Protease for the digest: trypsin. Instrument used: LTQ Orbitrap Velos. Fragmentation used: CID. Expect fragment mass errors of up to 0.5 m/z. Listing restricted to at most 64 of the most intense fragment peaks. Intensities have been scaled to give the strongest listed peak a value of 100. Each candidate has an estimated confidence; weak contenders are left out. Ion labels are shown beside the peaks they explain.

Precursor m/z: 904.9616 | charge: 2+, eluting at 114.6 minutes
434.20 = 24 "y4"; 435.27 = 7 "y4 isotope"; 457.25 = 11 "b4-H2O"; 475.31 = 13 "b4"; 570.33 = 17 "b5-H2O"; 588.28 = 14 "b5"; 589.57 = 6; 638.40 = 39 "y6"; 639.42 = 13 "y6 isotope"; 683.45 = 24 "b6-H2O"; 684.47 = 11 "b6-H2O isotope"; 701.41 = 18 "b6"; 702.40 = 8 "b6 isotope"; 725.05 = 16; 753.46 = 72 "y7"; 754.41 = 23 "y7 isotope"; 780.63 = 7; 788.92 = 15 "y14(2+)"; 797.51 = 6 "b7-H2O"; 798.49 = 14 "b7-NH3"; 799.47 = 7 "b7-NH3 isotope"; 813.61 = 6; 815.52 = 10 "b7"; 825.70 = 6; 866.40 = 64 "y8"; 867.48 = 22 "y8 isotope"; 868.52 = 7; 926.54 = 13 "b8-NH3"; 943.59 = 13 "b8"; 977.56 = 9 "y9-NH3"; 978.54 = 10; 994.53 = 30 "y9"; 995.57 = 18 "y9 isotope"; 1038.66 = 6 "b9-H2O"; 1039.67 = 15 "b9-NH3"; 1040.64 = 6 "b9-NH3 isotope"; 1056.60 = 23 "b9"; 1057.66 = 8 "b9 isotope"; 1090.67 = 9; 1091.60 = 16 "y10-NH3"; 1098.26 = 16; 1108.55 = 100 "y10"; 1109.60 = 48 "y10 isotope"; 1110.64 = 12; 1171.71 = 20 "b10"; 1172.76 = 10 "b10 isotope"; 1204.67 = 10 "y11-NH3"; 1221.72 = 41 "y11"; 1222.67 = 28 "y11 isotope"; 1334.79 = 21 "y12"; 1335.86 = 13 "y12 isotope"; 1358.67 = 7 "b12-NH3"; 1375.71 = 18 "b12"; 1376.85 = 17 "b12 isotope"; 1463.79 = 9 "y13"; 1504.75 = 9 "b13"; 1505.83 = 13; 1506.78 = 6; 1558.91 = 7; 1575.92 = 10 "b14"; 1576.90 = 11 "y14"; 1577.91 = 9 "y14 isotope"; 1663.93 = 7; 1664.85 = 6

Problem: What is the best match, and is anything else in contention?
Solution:
1. TMLELLNQLDGFEASK - confident

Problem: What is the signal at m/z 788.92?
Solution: Assignment for m/z 788.92: y14(2+), i.e. the last 14 residues (LELLNQLDGFEASK), charge 2+.

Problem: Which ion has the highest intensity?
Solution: The peak at m/z 1108.55 belongs to y10, i.e. the last 10 residues (NQLDGFEASK), charge 1+.

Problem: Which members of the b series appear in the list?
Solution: b4, b5, b6, b7, b8, b9, b10, b12, b13 and b14.

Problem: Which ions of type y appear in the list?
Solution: y4, y6, y7, y8, y9, y10, y11, y12, y13 and y14.